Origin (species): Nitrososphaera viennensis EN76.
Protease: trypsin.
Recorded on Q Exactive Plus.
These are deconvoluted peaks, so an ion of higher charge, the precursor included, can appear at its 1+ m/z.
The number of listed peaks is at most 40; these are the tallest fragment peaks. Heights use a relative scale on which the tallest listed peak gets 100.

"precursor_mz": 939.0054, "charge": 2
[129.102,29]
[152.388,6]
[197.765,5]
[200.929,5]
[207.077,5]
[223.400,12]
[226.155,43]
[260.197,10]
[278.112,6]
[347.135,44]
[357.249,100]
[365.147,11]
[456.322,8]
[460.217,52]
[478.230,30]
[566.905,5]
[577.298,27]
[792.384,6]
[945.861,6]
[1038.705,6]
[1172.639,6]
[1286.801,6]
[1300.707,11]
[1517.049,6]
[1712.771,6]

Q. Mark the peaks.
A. y2 +KL (260.197), y3 +P (357.249), y4 +V (456.322), y12 (1172.639), y13 +Q (1300.707), b1 +[Carbamyl]-Y (207.077), b2 +A (278.112), b3 +S (365.147), b4 +L (478.230), b5 +V (577.298), b7 +QS (792.384), b3-H2O (347.135), b4-H2O (460.217), int PK (226.155)

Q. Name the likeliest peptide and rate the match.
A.
1) [Carbamyl]-YASLVQSASEGAITVPKL, 90%